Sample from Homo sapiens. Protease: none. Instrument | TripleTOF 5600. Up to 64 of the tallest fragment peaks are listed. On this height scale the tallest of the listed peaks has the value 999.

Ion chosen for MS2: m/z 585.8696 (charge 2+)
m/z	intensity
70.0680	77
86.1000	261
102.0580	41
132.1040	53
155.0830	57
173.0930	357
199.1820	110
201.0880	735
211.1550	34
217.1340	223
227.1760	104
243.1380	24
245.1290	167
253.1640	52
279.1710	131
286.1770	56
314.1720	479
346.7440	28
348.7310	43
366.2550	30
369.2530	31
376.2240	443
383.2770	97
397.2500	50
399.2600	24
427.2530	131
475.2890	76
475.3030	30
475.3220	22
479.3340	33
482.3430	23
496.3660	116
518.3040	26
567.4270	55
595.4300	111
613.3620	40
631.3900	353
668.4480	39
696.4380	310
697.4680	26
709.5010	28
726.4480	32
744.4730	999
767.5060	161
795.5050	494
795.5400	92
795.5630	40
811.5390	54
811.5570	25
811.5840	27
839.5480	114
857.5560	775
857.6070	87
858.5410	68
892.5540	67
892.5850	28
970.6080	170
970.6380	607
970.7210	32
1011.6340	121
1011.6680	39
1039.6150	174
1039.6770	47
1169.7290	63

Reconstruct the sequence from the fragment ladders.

Charge 2+ and m/z 585.8696 put the neutral mass of the precursor at 1169.725 Da.

y series read C-terminus first; origin at water plus a proton (19.018):
y1 132.1040: +113.0862 = L/I
y2 279.1710: +147.0670 = F
y3 376.2240: +97.0530 = P
y4 475.2890: +99.0650 = V
y5 631.3900: +156.1010 = R
y6 744.4730: +113.0830 = L/I
y7 857.5560: +113.0830 = L/I
y8 970.6380: +113.0820 = L/I
From the last y ion to the intact peptide (MH+): 200.09 = possibly A + E (order not shown)

Reading the b ions from the N-terminus, with a proton (1.007) as the start:
b2 201.0880: +200.0807 = possibly A + E, or C + P (order not shown)
b3 314.1720: +113.0840 = L/I
b4 427.2530: +113.0810 = L/I
b6 696.4380: +269.1850 = possibly L/I + R (order not shown)
b7 795.5050: +99.0670 = V
b8 892.5540: +97.0490 = P
b9 1039.6150: +147.0610 = F
Interval from the last b ion to the full peptide (MH+ less H2O): 113.11 = L/I

Putting the steps together: <gap 200.0807>LLLRVPFL. This is not a full sequence. L = Leu or Ile.

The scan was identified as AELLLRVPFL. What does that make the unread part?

200.0807: AE, 200.080 by calculation
Peptide mass: 1169.717 Da (calculated).

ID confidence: 99%
Marked peaks: y1 132.1040, y2 279.1710, y3 376.2240, y4 475.2890, y5 631.3900, y6 744.4730, y7 857.5560, y8 970.6380, b2 201.0880, b3 314.1720, b4 427.2530, b6 696.4380, b7 795.5050, b8 892.5540, b9 1039.6150, a2 173.0930, a3 286.1770, a4 399.2600, a6 668.4480, a7 767.5060, a9 1011.6340, LL-CO internal 199.1820, PF-CO internal 217.1340, LL internal 227.1760, PF internal 245.1290, LRV internal 369.2530, LLR internal 383.2770, LLRV internal 482.3430, LLLR internal 496.3660